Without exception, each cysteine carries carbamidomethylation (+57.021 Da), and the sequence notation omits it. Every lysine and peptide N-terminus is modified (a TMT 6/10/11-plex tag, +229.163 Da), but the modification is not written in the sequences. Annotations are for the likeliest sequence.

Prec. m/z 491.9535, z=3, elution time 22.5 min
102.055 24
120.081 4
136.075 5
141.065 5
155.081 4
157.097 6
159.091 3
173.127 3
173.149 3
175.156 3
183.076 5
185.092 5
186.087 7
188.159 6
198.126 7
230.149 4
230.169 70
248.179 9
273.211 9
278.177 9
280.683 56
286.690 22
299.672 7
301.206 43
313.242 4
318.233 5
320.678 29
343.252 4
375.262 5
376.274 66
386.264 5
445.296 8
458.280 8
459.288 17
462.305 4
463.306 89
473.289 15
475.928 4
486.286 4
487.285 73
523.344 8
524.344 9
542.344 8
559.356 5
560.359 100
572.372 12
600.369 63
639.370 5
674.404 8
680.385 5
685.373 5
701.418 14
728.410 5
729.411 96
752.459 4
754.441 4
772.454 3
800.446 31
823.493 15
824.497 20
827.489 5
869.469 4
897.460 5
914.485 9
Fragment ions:
376.274 y1 +K
463.306 y2 +S
560.359 y3 +P
280.683 y3^2
674.404 y4 +N
301.206 b1 +A
487.285 b2 +W
600.369 b3 +L
729.411 b4 +E
800.446 b5 +A
914.485 b6 +N
445.296 y2-18
542.344 y3-18
728.410 y5-17
897.460 b6-17
273.211 a1
459.288 a2
572.372 a3
701.418 a4
772.454 a5
157.097 int. PS-28
185.092 int. PS
186.087 int. AN
102.055 Imm-E
159.091 Imm-W
230.169 intact tag
Shortlist:
- AWLEANPSK	99%
Elemental formula: C62[13C]8H110N14[15N]2O18
Calculated mass: 1472.8393 Da
Mass error: -0.4 ppm
Bonds covered: 8 of 8
From protein: Leucine rich repeat containing 15 (LRRC15, A0A8V0YPS3)
Species: Gallus gallus
Observed mass: 1472.839 Da
Residues the ladder does not order: none

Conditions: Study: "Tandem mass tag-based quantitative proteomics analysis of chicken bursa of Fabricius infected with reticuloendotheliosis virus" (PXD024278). The sample is from Gallus gallus. Conditions of this sample: strain: specific-pathogen-free chicken; material: bursa of Fabricius; fraction: 5. The protein sample was treated with trypsin for digestion. Instrument = Q Exactive Plus; fragmentation = HCD.